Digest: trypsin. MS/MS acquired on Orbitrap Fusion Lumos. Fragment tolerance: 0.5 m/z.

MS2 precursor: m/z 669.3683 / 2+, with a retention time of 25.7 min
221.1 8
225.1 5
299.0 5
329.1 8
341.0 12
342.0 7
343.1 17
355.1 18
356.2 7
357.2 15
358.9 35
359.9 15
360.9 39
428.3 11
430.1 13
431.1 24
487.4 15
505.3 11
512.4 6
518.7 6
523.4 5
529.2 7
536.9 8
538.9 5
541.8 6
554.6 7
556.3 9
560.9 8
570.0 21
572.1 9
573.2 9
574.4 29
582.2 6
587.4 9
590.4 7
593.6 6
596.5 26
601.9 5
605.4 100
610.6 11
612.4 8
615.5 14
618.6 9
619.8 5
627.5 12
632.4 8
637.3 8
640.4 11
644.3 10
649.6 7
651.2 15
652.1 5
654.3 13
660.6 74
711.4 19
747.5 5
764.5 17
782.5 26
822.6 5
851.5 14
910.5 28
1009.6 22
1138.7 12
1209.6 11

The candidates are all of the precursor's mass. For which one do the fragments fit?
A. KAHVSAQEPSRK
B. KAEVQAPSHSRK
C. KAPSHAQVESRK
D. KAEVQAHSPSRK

D, i.e. KAEVQAHSPSRK. How many b and y ions does each candidate match? 9 for A, 16 for B, 8 for C and 20 for D.

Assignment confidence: confident, 99%
Peaks accounted for: 329.1 b3 | 428.3 b4 | 487.4 y4 | 505.3 y9++ | 556.3 b5 | 560.9 y10-H2O++ | 570.0 y10++ | 574.4 y5 | 596.5 b11++ or y11-H2O++ | 605.4 y11++ | 627.5 b6 | 660.6 p-H2O++ | 711.4 y6 | 747.5 b7-NH3 | 764.5 b7 | 782.5 y7 | 851.5 b8 | 910.5 y8 | 1009.6 y9 | 1138.7 y10 | 1209.6 y11